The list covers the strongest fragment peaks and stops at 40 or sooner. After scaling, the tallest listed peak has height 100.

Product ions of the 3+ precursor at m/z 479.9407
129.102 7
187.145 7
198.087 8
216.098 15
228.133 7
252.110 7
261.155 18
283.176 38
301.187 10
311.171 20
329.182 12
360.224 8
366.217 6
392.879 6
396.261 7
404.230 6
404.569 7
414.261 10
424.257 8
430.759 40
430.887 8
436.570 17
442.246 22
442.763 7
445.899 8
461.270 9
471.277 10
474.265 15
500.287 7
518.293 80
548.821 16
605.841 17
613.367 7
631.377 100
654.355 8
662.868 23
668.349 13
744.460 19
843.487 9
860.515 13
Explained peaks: 860.515 = y(7), 430.759 = y(7)²⁺, 548.821 = y(9)²⁺ +HV, 366.217 = y(9)³⁺, 605.841 = y(10)²⁺ +N, 404.230 = y(10)³⁺, 662.868 = y(11)²⁺ +N, 442.246 = y(11)³⁺, 228.133 = b(2) +IN, 461.270 = y(3)-NH3, 843.487 = y(7)-NH3, 654.355 = y(11)-NH3²⁺, 329.182 = b(6)-H2O²⁺, 474.265 = precursor-NH3³⁺
ID: INNHVPVSVFRR, 0.90
Chemical formula: C64H104N22O16; Intensity explained: 31%; Bonds covered: 4 of 11; Source protein: Peptidase S1 and S6 chymotrypsin/Hap (Amuc_0176, B2ULX6); Residues: 199-210; Organism: Akkermansia muciniphila; Order taken from the database: H4-V5, P6-R12

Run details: The sample under study is from Akkermansia muciniphila ATCC BAA-835. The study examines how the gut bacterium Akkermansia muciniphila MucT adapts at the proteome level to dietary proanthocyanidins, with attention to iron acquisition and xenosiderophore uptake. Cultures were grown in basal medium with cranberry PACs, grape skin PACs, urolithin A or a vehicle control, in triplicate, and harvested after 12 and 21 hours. Sample conditions: strain: MucT (ATCC BAA-835); material: cells; medium: basal medium; treatment: vehicle control; time: 12 h. enzyme=trypsin. The measurements used Orbitrap Exploris 480 as the mass spectrometer and HCD for fragmentation.